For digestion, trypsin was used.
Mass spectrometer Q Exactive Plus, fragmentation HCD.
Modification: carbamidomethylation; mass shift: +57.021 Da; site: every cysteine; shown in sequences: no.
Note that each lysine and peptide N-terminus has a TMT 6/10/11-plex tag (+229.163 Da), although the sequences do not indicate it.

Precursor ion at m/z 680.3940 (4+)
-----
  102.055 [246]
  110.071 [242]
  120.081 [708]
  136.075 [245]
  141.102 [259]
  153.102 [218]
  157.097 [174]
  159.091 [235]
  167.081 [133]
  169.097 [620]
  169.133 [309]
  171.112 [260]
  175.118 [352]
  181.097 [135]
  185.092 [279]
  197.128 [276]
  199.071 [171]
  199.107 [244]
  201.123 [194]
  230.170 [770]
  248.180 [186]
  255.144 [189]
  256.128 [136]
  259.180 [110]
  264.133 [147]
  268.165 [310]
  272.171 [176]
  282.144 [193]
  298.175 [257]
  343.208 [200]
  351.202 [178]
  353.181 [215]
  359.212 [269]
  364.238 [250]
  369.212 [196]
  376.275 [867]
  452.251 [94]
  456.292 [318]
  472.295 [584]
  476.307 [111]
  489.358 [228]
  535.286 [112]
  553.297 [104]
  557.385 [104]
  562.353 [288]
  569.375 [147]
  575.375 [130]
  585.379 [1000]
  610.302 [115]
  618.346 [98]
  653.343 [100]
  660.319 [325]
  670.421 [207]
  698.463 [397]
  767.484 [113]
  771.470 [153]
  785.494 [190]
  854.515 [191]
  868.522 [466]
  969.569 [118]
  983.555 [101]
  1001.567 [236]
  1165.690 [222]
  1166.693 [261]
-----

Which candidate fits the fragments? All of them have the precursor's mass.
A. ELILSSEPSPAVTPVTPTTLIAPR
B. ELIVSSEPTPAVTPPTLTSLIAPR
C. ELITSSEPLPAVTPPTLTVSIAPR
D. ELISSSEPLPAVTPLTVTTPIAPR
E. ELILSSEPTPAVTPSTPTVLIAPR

A fits best.

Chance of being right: 0.90
What each peak is: [(175.118, "y1"), (272.171, "y2"), (343.208, "y3"), (456.292, "y4"), (569.375, "y5"), (670.421, "y6"), (771.470, "y7"), (868.522, "y8"), (969.569, "y9"), (1165.690, "y11"), (359.212, "b1"), (472.295, "b2"), (585.379, "b3"), (698.463, "b4"), (785.494, "b5"), (1001.567, "b7"), (255.144, "y2-NH3"), (767.484, "b5-H2O"), (854.515, "b6-H2O"), (983.555, "b7-H2O"), (557.385, "a3"), (256.128, "internal SPA"), (264.133, "internal PSP-H2O"), (268.165, "internal PAV"), (282.144, "internal PSP"), (298.175, "internal VTP"), (353.181, "internal PSPA"), (369.212, "internal PAVT"), (452.251, "internal PSPAV"), (553.297, "internal PSPAVT"), (102.055, "Imm-E"), (230.170, "cleaved tag"), (1166.693, "y11 isotope")]